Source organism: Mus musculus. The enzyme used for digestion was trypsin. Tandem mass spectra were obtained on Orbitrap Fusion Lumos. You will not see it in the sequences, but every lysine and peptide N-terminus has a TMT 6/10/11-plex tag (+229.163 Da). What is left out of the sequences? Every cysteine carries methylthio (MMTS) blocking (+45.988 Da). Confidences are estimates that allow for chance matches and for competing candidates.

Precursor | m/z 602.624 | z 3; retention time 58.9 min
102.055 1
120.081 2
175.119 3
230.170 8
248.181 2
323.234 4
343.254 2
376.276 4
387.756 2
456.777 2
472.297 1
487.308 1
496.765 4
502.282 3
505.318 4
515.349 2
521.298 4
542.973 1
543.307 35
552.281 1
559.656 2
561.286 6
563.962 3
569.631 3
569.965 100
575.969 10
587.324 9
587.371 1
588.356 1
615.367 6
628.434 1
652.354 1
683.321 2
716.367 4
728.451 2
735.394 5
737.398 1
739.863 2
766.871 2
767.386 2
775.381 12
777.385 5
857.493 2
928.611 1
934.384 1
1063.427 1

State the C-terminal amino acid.
Arginine, R.

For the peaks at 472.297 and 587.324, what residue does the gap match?
That is a gap of 115.027, so it matches aspartate (D) (residue mass 115.027).

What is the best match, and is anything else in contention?
LEDECS[+79.9663]ELKR (prob. 0.99)

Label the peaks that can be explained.
102.055 (Imm-E), 175.119 (y_1), 230.170 (tag ion), 323.234 (y_3 2+), 343.254 (b_1), 387.756 (y_4 2+), 472.297 (b_2), 496.765 (y_6-H3PO4 2+), 515.349 (y_2-NH3), 561.286 (y_7-H3PO4 2+), 569.965 (parent-H3PO4 3+), 587.324 (b_3), 628.434 (y_3-NH3), 683.321 (y_9-H3PO4 2+), 716.367 (b_4), 767.386 (b_9-H3PO4 2+), 934.384 (b_6-H3PO4), 1063.427 (b_7-H3PO4)
Probable co-eluting peptide: NTGIIEM[+15.9949]FM[+15.9949]EK (3+, m/z 601.65): 376.276 (y_1), 502.282 (b_3), 505.318 (y_2), 615.367 (b_4), 652.354 (y_3), 728.451 (b_5), 857.493 (b_6)